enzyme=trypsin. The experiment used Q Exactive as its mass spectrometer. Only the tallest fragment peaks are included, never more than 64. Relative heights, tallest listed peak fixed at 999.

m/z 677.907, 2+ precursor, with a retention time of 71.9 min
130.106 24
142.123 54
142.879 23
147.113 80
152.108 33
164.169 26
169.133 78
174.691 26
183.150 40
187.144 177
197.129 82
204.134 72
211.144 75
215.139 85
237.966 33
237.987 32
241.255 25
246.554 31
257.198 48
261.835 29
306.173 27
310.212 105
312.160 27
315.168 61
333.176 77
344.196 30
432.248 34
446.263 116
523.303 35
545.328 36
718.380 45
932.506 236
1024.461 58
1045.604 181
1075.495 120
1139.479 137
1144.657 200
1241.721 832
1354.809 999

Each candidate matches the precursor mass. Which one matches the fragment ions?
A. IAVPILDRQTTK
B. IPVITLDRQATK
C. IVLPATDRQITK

B: IPVITLDRQATK. Counting the matched b and y ions gives 2 for A, 9 for B and 3 for C.

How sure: 0.99
What each peak is: 147.113 = y1+, 718.380 = y6+, 932.506 = y8+, 1045.604 = y9+, 523.303 = y9++, 1144.657 = y10+, 1241.721 = y11+, 211.144 = b2+, 310.212 = b3+, 446.263 = b8-NH3++, 545.328 = b10-H2O++, 183.150 = a2+, 1354.809 = p+, 169.133 = int PV-CO, 187.144 = int IT-CO, 197.129 = int PV, 215.139 = int IT